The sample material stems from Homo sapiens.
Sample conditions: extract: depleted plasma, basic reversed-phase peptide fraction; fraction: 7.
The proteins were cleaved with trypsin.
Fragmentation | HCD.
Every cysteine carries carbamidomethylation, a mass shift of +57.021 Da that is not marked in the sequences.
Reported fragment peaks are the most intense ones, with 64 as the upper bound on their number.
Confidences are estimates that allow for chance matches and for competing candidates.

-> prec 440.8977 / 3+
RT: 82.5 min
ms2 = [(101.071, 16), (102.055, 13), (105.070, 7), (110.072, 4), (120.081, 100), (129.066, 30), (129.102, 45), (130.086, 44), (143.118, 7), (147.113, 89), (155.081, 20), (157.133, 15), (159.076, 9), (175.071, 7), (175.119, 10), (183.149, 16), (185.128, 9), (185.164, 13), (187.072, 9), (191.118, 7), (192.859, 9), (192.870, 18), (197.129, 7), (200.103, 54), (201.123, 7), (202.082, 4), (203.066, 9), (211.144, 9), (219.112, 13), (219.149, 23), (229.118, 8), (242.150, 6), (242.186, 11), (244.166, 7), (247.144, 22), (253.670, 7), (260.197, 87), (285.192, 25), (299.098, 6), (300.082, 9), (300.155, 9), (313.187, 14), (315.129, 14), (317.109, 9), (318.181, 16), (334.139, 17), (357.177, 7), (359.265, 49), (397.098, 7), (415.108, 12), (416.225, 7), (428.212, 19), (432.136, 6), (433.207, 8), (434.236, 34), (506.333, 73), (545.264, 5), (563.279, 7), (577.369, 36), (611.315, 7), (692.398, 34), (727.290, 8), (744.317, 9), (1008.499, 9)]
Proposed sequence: AGALN(deam)SNDAFVLK (95%); or AGALNSN(deam)DAFVLK (5%)
The site of the modification is ambiguous.
Mods: deamidation on N5 | Formula: C58H93N15O20 | Error: -0.7 ppm | Intensity explained: 80% | Bonds covered: 10 of 12 | Species: Homo sapiens | Precursor neutral mass: 1319.671 Da | Residues whose order the peaks leave open: A1-G2, S6-N7
Fragment ions, taking the likeliest candidate: imm F (120.081) | y1 (147.113) | y2 (260.197) | y4 (506.333) | b3 (200.103) | y3 (359.265) | y1-H2O (129.102) | y1-NH3 (130.086) | y5 (577.369) | y6 (692.398) | b2 (129.066) | a4 (285.192) | internal FV-CO (219.149) | internal FV (247.144) | b5 (428.212) | internal DAF (334.139) | a2 (101.071) | internal AFV (318.181) | internal AL-CO (157.133) | b4 (313.187) | internal AF (219.112) | y2-H2O (242.186) | internal DA (187.072) | internal N(deam)S (203.066) | b8 (744.317) | internal AL (185.128) | internal N(deam)SN (317.109) | internal DA-CO (159.076) | internal ALN(deam) (300.155) | y9 (1008.499) | b8-NH3 (727.290) | internal LN(deam) (229.118) | internal DAFV (433.207) | internal LN(deam)-CO (201.123) | internal N(deam)S-CO (175.071) | internal AF-CO (191.118) | internal GALN(deam) (357.177) | y4²⁺ (253.670) | internal N(deam)SND (432.136) | internal GAL (242.150) | internal N(deam)SN-H2O (299.098) | internal SN (202.082)